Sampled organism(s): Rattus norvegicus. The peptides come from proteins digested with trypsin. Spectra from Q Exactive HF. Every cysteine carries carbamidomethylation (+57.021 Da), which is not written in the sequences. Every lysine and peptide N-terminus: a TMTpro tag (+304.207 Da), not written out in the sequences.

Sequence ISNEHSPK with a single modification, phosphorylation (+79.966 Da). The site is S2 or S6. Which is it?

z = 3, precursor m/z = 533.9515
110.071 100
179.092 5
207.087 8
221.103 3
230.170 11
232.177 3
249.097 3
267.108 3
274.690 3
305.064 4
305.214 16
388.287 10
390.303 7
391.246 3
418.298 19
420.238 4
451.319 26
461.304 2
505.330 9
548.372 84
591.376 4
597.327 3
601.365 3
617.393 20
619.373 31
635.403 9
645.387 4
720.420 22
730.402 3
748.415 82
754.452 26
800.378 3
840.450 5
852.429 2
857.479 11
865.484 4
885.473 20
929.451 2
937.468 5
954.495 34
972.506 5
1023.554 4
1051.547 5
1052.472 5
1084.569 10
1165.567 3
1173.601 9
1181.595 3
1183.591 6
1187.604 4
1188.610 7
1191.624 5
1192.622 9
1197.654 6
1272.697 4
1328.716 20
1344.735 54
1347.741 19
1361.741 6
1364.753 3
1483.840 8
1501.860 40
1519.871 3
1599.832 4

The modification lies on S6, hence ISNEHS(+79.97)PK. Localization to S6 is in line with b3 at 619.373, b4 at 748.415 and b5 at 885.473; localization to S2 is not.

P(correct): 0.99
Fragment ions:
mz,ion
110.071,immonium H
249.097,internal EH-H2O
267.108,internal EH
274.690,y2++
305.064,internal HS(+79.97)
305.214,cleaved tag
390.303,a1
418.298,b1
451.319,y1
505.330,b2
548.372,y2
591.376,a3
601.365,b3-H2O
617.393,y3-H3PO4
619.373,b3
720.420,a4
730.402,b4-H2O
748.415,b4
754.452,y4-H3PO4
852.429,y4
857.479,a5
885.473,b5
954.495,b6-H3PO4
1051.547,b7-H3PO4
1052.472,b6
1084.569,y7-H3PO4
1599.832,precursor